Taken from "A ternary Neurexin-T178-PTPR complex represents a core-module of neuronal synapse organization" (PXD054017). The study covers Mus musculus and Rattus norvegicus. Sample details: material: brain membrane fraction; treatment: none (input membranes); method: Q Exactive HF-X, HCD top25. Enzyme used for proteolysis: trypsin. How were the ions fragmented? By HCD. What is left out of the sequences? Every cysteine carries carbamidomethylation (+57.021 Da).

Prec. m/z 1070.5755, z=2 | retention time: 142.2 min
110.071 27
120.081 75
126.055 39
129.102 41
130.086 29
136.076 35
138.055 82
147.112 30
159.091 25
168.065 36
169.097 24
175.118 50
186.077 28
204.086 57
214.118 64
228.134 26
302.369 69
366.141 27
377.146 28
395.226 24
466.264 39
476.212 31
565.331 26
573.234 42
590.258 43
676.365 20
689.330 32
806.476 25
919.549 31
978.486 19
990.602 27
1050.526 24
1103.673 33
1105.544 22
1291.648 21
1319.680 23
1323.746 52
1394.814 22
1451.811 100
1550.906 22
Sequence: VNFDNVGAGYLALLQVATFK 99%
Chemical formula: C100H154N24O28
Monoisotopic mass: 2139.1364 Da
Measured neutral mass: 2139.136 Da
Stretches of unproven order: V1-N2, F3-D4, G9-Y10, L14-Q15, T18-F19
Ions assigned: 1451.811 [y(14)], 120.081 [imm. F], 214.118 [b(2)], 1323.746 [y(12)], 590.258 [b(5)], 573.234 [b(5)-17], 129.102 [y(1)-18], 466.264 [y(4)], 136.076 [imm. Y], 1103.673 [y(10)], 689.330 [b(6)], 476.212 [b(4)], 919.549 [y(8)], 147.112 [y(1)], 130.086 [y(1)-17], 377.146 [NFD internal], 990.602 [y(9)], 228.134 [QV internal], 565.331 [y(5)], 806.476 [y(7)], 395.226 [y(3)], 1394.814 [y(13)], 1550.906 [y(15)], 676.365 [y(6)-17]